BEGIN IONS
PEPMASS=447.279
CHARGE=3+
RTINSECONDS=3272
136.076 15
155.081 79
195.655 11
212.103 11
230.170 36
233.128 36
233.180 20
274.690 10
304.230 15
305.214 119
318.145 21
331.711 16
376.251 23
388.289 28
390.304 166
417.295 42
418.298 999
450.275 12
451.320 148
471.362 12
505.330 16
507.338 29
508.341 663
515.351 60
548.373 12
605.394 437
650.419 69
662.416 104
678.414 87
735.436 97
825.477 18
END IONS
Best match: (tmtpro)-LPYGPGK(tmtpro), 99%
Mods: a TMTpro tag on the N-terminus and a TMTpro tag on K7; Molecular formula: C51[13C]14H104N10[15N]4O15; Intensity explained: 91%; Bond coverage: 6 of 6; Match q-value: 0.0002; Measured neutral mass: 1338.815 Da
Assigned peaks: 451.320 (y1 +K(tmtpro)) | 508.341 (y2 +G) | 605.394 (y3 +P) | 662.416 (y4 +G) | 331.711 (y4++) | 825.477 (y5 +Y) | 418.298 (b1 +(tmtpro)-L) | 515.351 (b2 +P) | 678.414 (b3 +Y) | 735.436 (b4 +G) | 390.304 (a1) | 650.419 (a3) | 155.081 (internal-GP) | 212.103 (internal-GPG) | 318.145 (internal-PYG) | 136.076 (Y immonium) | 305.214 (tag ion)

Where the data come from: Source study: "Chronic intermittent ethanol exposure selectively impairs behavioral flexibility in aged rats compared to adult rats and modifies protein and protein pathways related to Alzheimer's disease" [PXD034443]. organism=Rattus norvegicus. The sample: material: hippocampus; time: young adult (8 weeks old at start); tmt mix: ethanol gavage and water gavage rats; fraction: 16. The protease used was trypsin. Run on Q Exactive HF.